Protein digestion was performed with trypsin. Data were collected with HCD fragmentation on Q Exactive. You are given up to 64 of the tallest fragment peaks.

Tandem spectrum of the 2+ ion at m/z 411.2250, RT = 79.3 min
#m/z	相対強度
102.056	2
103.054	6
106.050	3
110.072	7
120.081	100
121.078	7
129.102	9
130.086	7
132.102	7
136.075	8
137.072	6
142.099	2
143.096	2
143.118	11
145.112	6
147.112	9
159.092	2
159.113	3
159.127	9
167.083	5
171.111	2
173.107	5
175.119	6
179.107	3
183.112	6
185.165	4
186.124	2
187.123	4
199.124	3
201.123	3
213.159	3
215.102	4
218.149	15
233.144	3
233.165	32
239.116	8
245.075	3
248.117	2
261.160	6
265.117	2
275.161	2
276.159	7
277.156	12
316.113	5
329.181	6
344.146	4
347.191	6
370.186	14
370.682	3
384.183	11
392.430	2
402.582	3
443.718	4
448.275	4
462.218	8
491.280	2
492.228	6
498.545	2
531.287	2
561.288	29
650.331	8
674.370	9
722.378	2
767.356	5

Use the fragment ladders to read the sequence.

The precursor at m/z 411.2250, charge 2+, has a neutral mass of 820.435 Da.

y ions: C-terminus first, starting mass water plus a proton (19.018):
y1 147.112: +128.094 = K
y2 218.149: +71.037 = A
y3 347.191: +129.042 = E
y4 462.218: +115.027 = D
y5 561.288: +99.070 = V
y6 674.370: +113.082 = L/I
Last y ion to MH+: 147.07 = F

The peptide that matches is FLVDEAK, with a calculated mass of 820.433 Da. The masses do not tell L from I, so that choice is not read from the ladders.

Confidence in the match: very high, 99%
Peak labels: 120.08 is immonium F, 233.17 is a2, 561.29 is y5, 218.15 is y2, 147.11 is y1, 129.10 is y1-H2O, 674.37 is y6, 462.22 is y4, 130.09 is y1-NH3, 261.16 is b2, 329.18 is y3-H2O, 347.19 is y3, 316.11 is internal-DEA, 215.10 is internal-VD, 344.15 is internal-VDE, 185.17 is internal-LV-CO, 245.08 is internal-DE, 201.12 is y2-NH3, 213.16 is internal-LV, 102.06 is immonium E